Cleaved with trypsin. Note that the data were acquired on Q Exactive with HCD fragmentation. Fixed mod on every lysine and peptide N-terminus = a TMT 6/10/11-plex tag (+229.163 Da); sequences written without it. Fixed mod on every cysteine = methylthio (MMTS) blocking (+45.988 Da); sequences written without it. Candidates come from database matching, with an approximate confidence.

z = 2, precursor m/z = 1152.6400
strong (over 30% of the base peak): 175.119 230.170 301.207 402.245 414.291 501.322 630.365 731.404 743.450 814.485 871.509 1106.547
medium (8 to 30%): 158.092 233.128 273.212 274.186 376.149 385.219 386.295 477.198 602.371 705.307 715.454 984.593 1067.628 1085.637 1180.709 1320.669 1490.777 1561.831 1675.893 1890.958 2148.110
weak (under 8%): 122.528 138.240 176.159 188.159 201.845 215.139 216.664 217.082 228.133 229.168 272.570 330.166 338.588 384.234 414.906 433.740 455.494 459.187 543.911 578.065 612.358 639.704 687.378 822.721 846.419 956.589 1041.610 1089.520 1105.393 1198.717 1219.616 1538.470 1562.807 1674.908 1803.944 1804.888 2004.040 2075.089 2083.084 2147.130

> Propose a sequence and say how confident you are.
ALSEIAGLTLPYDTLDQVR - 99%

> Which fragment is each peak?
  630.365 b4
  402.245 y3
  301.207 b1
  731.404 y6
  230.170 cleaved tag
  175.119 y1
  414.291 b2
  743.450 b5
  871.509 b7
  814.485 b6
  1106.547 y9
  501.322 b3
  273.212 a1
  984.593 b8
  1085.637 b9
  602.371 a4
  386.295 a2
  1561.831 y14
  1067.628 b9-H2O
  1490.777 y13
  376.149 PYD internal
  715.454 a5
  158.092 y1-NH3
  1320.669 y11
  1890.958 y17
  705.307 PYDTLD internal
  1180.709 b10-H2O
  477.198 PYDT internal
  274.186 y2
  385.219 y3-NH3
  1198.717 b10
  215.139 LT internal
  1674.908 b14
  956.589 a8
  612.358 b4-H2O
  384.234 y3-H2O
  1089.520 y9-NH3
  2004.040 y18
  1219.616 y10
  228.133 QV internal
  1803.944 y16
  330.166 LSE internal
  846.419 y7
  217.082 SE internal

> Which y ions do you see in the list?
y1, y2, y3, y6, y7, y9, y10, y11, y13, y14, y16, y17 and y18.

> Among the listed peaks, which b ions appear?
b1, b2, b3, b4, b5, b6, b7, b8, b9, b10 and b14.